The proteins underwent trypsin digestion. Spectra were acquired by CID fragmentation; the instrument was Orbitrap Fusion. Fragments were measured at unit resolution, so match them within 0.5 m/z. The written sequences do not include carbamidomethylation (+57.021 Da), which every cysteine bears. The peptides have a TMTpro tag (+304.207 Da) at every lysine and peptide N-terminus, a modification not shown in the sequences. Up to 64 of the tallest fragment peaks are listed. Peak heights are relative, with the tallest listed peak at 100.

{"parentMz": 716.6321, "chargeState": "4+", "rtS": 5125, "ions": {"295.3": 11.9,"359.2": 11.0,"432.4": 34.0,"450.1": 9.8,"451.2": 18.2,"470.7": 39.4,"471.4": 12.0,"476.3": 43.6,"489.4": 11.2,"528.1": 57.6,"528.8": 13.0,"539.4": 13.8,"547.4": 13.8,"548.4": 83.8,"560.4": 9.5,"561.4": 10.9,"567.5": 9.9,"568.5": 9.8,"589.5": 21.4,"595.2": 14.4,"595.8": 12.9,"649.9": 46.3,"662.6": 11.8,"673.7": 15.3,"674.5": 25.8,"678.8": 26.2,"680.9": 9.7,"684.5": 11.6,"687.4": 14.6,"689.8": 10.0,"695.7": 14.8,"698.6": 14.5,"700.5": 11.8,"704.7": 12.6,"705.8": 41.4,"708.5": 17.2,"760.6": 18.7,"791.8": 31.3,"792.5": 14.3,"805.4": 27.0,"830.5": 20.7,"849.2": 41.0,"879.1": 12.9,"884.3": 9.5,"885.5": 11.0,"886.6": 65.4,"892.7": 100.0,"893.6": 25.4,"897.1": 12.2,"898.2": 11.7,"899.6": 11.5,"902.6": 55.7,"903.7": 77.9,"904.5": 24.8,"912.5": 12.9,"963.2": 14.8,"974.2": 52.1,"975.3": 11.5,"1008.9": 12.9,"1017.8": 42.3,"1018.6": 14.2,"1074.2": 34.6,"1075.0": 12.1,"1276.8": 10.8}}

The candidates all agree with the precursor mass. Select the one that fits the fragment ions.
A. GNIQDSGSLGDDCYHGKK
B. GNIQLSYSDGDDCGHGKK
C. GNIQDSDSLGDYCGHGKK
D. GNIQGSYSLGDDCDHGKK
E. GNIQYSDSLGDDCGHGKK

Candidate B: GNIQLSYSDGDDCGHGKK. Match counts for b and y ions: 9 for A, 21 for B, 10 for C, 11 for D and 13 for E.

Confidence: 0.99
Fragment annotation:
mz,ion
451.2,y1
476.3,b2
528.1,y9+++
539.4,y4++
561.4,a3
589.5,b3
649.9,y12+++
678.8,y13+++
791.8,y9++
805.4,b17+++
830.5,b5
849.2,y10++
892.7,y11++
899.6,b6-H2O
974.2,y12++
1017.8,y13++
1074.2,y14++
1276.8,y6-H2O